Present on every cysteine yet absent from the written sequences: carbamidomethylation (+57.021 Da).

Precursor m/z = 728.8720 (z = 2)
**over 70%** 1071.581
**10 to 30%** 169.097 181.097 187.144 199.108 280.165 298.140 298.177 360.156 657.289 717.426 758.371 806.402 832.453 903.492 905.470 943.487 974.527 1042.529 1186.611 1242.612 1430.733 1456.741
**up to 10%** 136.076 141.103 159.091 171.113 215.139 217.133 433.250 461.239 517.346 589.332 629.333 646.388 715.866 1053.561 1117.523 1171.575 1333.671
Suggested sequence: TIAEHVMNCILR (good, 90%)
Elemental formula: C61H105N19O18S2
Theoretical neutral mass: 1455.7326 Da
Precursor mass error: -2.2 ppm
Matched intensity: 21%
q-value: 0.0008
Protein match: Probable arginine--tRNA ligase, cytoplasmic (LOC113497820, A0A7E5VYG1)
Species: Trichoplusia ni
Order taken from the database: T1-I2, M7-R12
Annotation: 806.402: y6+, 905.470: y7+, 1042.529: y8+, 1171.575: y9+, 1242.612: y10+, 215.139: b2+, 187.144: a2+, 1456.741: parent+

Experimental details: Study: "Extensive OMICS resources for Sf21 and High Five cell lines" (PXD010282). The study covers Spodoptera frugiperda and Trichoplusia ni. For digestion, trypsin was used. Multiply charged fragments may be listed at their singly charged m/z, since the data were charge-deconvoluted.